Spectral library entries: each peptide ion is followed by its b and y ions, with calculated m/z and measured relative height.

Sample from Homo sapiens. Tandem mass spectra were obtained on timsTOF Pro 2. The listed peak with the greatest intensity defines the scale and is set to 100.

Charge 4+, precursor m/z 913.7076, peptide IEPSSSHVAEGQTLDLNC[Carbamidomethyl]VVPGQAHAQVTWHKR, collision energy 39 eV
662.312 (100) (b13++)
1165.103 (86) (y20++)
969.947 (78) (b18++)
889.931 (77) (b17++)
994.505 (76) (y17++)
807.934 (73) (y14++)
1108.561 (73) (y19++)
1051.047 (67) (y18++)
611.789 (64) (b12++)
857.468 (57) (y15++)
937.484 (47) (y16++)
1215.627 (47) (y21++)
1037.490 (46) (b10)
709.874 (40) (y12++)
243.134 (38) (b2)
1436.702 (37) (b14)
1233.660 (35) (y10)
758.400 (34) (y13++)
1323.618 (33) (b13)
1408.206 (32) (y25++)
581.815 (28) (y9++)
440.273 (27) (y3)
738.342 (26) (b7)
1019.481 (24) (b19++)
1222.570 (24) (b12)
1526.270 (24) (y27++)
1515.793 (22) (y13)
954.527 (14) (y7)
776.368 (13) (b15++)
1025.564 (13) (y8)
1162.623 (12) (y9)
826.468 (11) (y6)
908.447 (11) (b9)
1069.015 (11) (b20++)

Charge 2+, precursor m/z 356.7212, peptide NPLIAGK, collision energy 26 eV
204.134 (100) (y2)
275.171 (96) (y3)
388.255 (86) (y4)
598.392 (64) (y6)
501.340 (27) (y5)

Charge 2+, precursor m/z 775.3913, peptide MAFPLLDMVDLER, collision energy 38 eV
877.408 (100) (y7)
1103.577 (82) (y9)
417.246 (80) (y3)
1200.629 (71) (y10)
762.381 (68) (y6)
304.162 (44) (y2)
990.492 (43) (y8)
350.153 (42) (b3)
560.290 (36) (b5)
631.341 (21) (y5)
673.374 (20) (b6)
1347.698 (18) (y11)
532.273 (17) (y4)

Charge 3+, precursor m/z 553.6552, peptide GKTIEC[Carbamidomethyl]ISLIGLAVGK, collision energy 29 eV
329.218 (100) (y7++)
303.203 (90) (y3)
889.445 (83) (b8)
544.345 (74) (y6)
657.429 (66) (y7)
445.226 (56) (b8++)
374.240 (52) (y4)
1002.529 (47) (b9)
1259.703 (46) (y12)
770.513 (45) (y8)
857.545 (33) (y9)
487.324 (31) (y5)
529.298 (26) (b5)
689.329 (19) (b6)

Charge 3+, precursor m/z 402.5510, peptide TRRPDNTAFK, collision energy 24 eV
456.736 (100) (b8++)
370.694 (76) (b6++)
626.337 (69) (b5)
313.672 (62) (b5++)
421.217 (48) (b7++)
530.270 (41) (b9++)
466.266 (30) (y4)
912.465 (24) (b8)
740.380 (23) (b6)
414.257 (21) (b3)
365.218 (19) (y3)
695.336 (16) (y6)
294.181 (13) (y2)
511.310 (13) (b4)
841.427 (6) (b7)
258.156 (5) (b2)

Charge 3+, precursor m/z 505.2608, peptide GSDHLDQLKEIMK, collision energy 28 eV
562.273 (100) (b10++)
618.815 (84) (b11++)
648.375 (70) (y5)
559.318 (67) (y9++)
1117.629 (59) (y9)
377.162 (54) (b7++)
627.847 (43) (y10++)
497.751 (31) (b9++)
510.231 (30) (b5)
397.147 (29) (b4)
520.280 (29) (y4)
685.361 (28) (y11++)
1004.544 (28) (y8)
445.262 (27) (y7++)
625.258 (27) (b6)
753.316 (24) (b7)
866.400 (14) (b8)

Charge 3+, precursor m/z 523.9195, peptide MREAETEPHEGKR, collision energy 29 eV
313.672 (100) (y5++)
626.337 (78) (y5)
489.278 (64) (y4)
472.711 (63) (b8++)
617.271 (58) (b5)
288.149 (53) (b2)
362.198 (51) (y6++)
723.390 (49) (y6)
847.361 (35) (b7)
360.235 (14) (y3)
1081.473 (14) (b9)

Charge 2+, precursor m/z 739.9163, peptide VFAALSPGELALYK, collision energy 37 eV
977.530 (100) (y9)
247.144 (88) (b2)
502.302 (88) (b5)
890.498 (73) (y8)
389.218 (62) (b4)
1056.572 (60) (b11)
589.334 (54) (b6)
607.381 (53) (y5)
318.181 (50) (b3)
1161.651 (45) (y11)
423.260 (42) (y3)
1090.614 (36) (y10)
1232.688 (36) (y12)
793.445 (33) (y7)
310.176 (23) (y2)
872.451 (19) (b9)
1379.757 (13) (y13)

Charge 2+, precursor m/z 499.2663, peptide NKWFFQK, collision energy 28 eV
569.308 (100) (y4)
422.240 (87) (y3)
755.388 (56) (y5)
429.224 (39) (b3)
576.293 (22) (b4)
723.361 (18) (b5)
275.171 (14) (y2)
883.482 (14) (y6)
243.145 (13) (b2)
851.420 (5) (b6)

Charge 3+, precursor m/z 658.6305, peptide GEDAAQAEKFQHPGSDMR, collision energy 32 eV
306.159 (100) (y2)
331.650 (86) (y6++)
662.293 (74) (y6)
302.098 (47) (b3)
656.799 (46) (b12++)
801.378 (45) (y14++)
537.743 (44) (y9++)
834.866 (42) (b16++)
836.897 (41) (y15++)
373.135 (39) (b4)
765.860 (39) (y13++)
799.352 (37) (y7)
565.240 (36) (y5)
508.218 (34) (y4)
601.790 (34) (y10++)
1202.573 (34) (y10)
588.270 (31) (b11++)
572.231 (30) (b6)
701.830 (30) (y12++)
927.410 (26) (y8)
894.410 (20) (y16++)
1175.533 (19) (b11)
400.179 (16) (y7++)
444.173 (16) (b5)
643.268 (15) (b7)
705.326 (15) (b13++)
772.311 (15) (b8)
900.406 (15) (b9)
666.312 (14) (y11++)
777.353 (9) (b15++)
1047.474 (7) (b10)
1312.592 (7) (b12)
1074.479 (7) (y9)

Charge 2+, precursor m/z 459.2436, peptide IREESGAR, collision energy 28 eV
175.119 (100) (y1)
519.252 (72) (y5)
528.278 (57) (b4)
648.295 (50) (y6)
615.310 (34) (b5)
672.331 (26) (b6)
390.210 (14) (y4)
743.368 (13) (b7)

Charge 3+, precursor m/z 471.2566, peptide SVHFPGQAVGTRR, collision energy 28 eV
471.267 (100) (y9++)
324.167 (30) (b3)
568.288 (20) (b5)
941.528 (19) (y9)
544.802 (17) (y10++)
613.331 (14) (y11++)
471.235 (14) (b4)
588.358 (14) (y5)
422.741 (12) (y8++)
541.275 (10) (b11++)
1081.542 (9) (b11)
844.475 (8) (y8)
787.453 (5) (y7)
313.158 (4) (b6++)
659.395 (3) (y6)

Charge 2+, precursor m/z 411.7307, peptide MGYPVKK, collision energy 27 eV
634.392 (100) (y5)
275.208 (74) (y2)
471.329 (56) (y4)
374.276 (52) (y3)
691.414 (28) (y6)